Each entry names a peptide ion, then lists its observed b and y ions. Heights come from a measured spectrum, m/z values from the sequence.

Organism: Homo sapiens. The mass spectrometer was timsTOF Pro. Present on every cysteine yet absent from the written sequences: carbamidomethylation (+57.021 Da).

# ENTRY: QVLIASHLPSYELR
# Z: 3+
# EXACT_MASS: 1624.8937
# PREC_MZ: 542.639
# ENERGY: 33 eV
           m/z    intensidade     atribuição
============================================
      1101.569             40             y9
      1014.537             34             y8
       877.478             27             y7
       764.394            100             y6
       667.341             34             y5
       586.807             72          y10++
       580.309              5             y4
       551.288             41           y9++
       417.246             67             y3

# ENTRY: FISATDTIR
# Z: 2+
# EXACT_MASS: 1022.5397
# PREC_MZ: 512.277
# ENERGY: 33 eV
           m/z    intensidade     atribuição
============================================
       876.479             63             y8
       763.394            100             y7
       676.362             39             y6
       605.325             47             y5
       504.278             41             y4
       389.251             47             y3
       348.192             40             b3
       288.203             43             y2

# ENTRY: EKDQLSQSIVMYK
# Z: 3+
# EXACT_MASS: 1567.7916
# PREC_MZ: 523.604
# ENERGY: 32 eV
           m/z    intensidade     atribuição
============================================
       868.460             80             y7
       829.405             66             b7
       740.401             55             y6
       653.369             30             y5
       614.314             86             b5
       540.285             44             y4
       501.230             61             b4
       441.217            100             y3
       310.176             92             y2

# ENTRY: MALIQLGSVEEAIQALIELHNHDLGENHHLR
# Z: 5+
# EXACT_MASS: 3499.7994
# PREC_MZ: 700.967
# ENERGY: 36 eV
           m/z    intensidade     atribuição
============================================
      1341.641             47            y11
      1242.640             46            b12
      1230.130             70          y21++
      1130.091            100          y19++
      1073.549             43          y18++
      1009.519             51          y17++
       975.512             50             y8
       974.001             84          y16++
       917.459             94          y15++
       913.518             46             b9
       862.428             39             y7
       860.917             77          y14++
       814.449             70             b8
       727.417             29             b7
       670.396             47             b6
       557.312             43             b5
       488.260             87           y8++
       429.253             76             b4
       425.262             60             y3

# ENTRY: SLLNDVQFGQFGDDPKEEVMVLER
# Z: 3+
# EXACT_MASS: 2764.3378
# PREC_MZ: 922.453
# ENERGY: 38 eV
           m/z    intensidade     atribuição
============================================
      1283.118             87          y22++
      1229.656             61            y10
      1226.576             69          y21++
      1169.555             82          y20++
      1112.041             75          y19++
      1062.507             40          y18++
      1004.508             49             y8
       998.478             96          y17++
       924.943             45          y16++
       896.433            100          y15++
       832.403            100          y14++
       770.404             61             b7
       758.869             69          y13++
       746.423             76             y6
       642.346             66             b6
       615.332             40          y10++
       543.277             51             b5
       428.250             76             b4
       314.207             60             b3

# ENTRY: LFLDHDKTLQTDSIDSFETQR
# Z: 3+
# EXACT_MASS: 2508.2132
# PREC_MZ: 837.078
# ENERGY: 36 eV
           m/z    intensidade     atribuição
============================================
      1298.586             39            y11
      1197.538             23            y10
      1125.038             67          y19++
      1082.511             41             y9
      1068.496             48          y18++
       995.479             36             y8
       915.449             39          b16++
       882.395            100             y7
       814.420             37          b14++
       767.368             31             y6
       757.878             56          b13++
       714.362             39          b12++
       680.336             33             y5
       656.848             78          b11++
       626.330             42             b5
       441.701             67           y7++
       374.244             45             b3
       261.160             42             b2

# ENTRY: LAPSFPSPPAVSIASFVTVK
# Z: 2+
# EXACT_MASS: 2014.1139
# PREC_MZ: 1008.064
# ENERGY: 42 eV
           m/z    intensidade     atribuição
============================================
      1499.847             87            y15
      1315.762             68            y13
      1050.619             47            y10
       797.419             51             b8
       751.435             51             y7
       700.366            100             b7
       516.282             94             b5

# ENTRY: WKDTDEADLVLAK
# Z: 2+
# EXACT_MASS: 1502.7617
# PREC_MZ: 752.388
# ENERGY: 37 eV
           m/z    intensidade     atribuição
============================================
      1357.663             12            b12
      1317.690             27            y12
      1286.626             72            b11
      1189.595             79            y11
      1173.542             11            b10
      1074.568             36            y10
      1074.474             71             b9
       973.520             82             y9
       961.390             49             b8
       858.493             59             y8
       775.326             66             b6
       729.451             47             y7
       658.413             56             y6
       646.283            100             b5
       543.386             49             y5
       531.256             45             b4
       315.182             88             b2

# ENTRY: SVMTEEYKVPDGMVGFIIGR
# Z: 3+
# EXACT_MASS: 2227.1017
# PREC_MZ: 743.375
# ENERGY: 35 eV
           m/z    intensidade     atribuição
============================================
      1260.677              5            y12
      1161.609             48            y11
      1067.508             32             b9
      1064.556             31            y10
      1021.508             43          y18++
       955.988             48          y17++
       949.529             46             y9
       905.464             73          y16++
       892.507             51             y8
       840.344             28             b7
       761.467             30             y7
       694.890             78          y13++
       668.808             64          b12++
       662.398            100             y6
       548.238             54             b5
       458.309             34             y4
       345.224             32             y3

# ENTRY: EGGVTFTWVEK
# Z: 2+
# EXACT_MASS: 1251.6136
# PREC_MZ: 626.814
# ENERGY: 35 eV
           m/z    intensidade     atribuição
============================================
      1123.578             78            y10
      1066.557             27             y9
       910.467             49             y7
       809.419             11             y6
       662.351             61             y5
       375.224            100             y3

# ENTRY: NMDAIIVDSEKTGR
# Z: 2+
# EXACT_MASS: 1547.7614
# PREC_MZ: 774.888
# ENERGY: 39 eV
           m/z    intensidade     atribuição
============================================
      1188.658             18            y11
      1117.621             20            y10
      1004.537             31             y9
       891.453             53             y8
       792.385             62             y7
       677.358             15             y6
       545.239             52             b5
       432.155            100             b4
       361.118             28             b3

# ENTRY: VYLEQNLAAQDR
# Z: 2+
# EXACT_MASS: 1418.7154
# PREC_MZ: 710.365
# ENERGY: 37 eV
           m/z    intensidade     atribuição
============================================
      1320.654             43            y11
      1157.591             20            y10
      1044.507              5             y9
       915.464             41             y8
       787.406            100             y7
       747.367             26             b6
       673.363             45             y6
       560.279             50             y5
       505.266             82             b4
       489.242             58             y4
       418.204             48             y3
       376.223             34             b3
       263.139             58             b2

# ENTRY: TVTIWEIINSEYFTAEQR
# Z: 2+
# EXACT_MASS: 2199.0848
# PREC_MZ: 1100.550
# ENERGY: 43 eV
           m/z    intensidade     atribuição
============================================
      1599.765             35            y13
      1470.722              8            y12
      1357.638             72            y11
      1286.663             38            b11
      1244.554             79            y10
      1157.620             26            b10
      1130.511             41             y9
      1070.588             36             b9
      1043.479            100             y8
       956.545             17             b8
       914.437             33             y7
       843.461             25             b7
       751.373             54             y6
       730.377             89             b6
       604.305             51             y5
       601.334             65             b5
       503.257             72             y4
       415.255             64             b4
       303.178             61             y2